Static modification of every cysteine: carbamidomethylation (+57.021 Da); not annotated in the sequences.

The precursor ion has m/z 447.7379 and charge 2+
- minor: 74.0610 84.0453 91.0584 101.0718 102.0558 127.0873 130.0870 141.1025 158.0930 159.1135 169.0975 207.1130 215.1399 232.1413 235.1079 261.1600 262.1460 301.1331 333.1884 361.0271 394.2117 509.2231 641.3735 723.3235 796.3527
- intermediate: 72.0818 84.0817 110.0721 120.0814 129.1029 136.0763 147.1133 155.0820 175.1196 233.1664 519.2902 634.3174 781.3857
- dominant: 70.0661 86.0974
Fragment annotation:
y1 +R: 175.1196
y3 +AS: 333.1884
y5 +SV: 519.2902
y6 +D: 634.3174
y7 +F: 781.3857
b2 +IF: 261.1600
y1-NH3: 158.0930
a2: 233.1664
imm(V): 72.0818
imm(L/I): 86.0974
imm(F): 120.0814
Leading candidate: IFDSVASR
Confidence: very high, 99%
PTMs: none
Calculated mass: 893.4607 Da
Precursor mass error: +0.6 ppm
From protein: Lipid kinase BmrU (bmrU, A0ABY3YV39)
Residues: 35-42

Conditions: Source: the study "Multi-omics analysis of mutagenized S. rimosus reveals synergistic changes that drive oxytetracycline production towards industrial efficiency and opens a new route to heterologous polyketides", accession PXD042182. In terms of species, the sample is from Streptomyces rimosus subsp. rimosus. Recorded for this sample: material: cells. The protein sample was treated with trypsin for digestion. Spectra were acquired on Q Exactive HF. Note that fragments of known charge are reported as if singly charged.